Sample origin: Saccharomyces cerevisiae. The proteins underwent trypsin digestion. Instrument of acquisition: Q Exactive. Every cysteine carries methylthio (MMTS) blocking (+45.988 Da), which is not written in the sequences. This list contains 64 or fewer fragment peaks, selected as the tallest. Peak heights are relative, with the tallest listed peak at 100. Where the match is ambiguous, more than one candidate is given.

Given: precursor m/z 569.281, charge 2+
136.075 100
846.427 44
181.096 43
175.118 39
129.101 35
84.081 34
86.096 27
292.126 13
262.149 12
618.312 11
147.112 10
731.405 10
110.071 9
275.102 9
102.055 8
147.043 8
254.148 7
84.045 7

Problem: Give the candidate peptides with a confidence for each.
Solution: YQDLSQQQK
Posterior probability: 0.99
Alternative assignments: none in contention

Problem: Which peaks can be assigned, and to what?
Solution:
y_1	147.112
y_5	618.312
y_6	731.405
y_7	846.427
b_2	292.126
y_1-H2O	129.101
b_2-NH3	275.102
Imm-Q-NH3	84.045
Imm-K-NH3	84.081
Imm-L/I	86.096
Imm-Y	136.075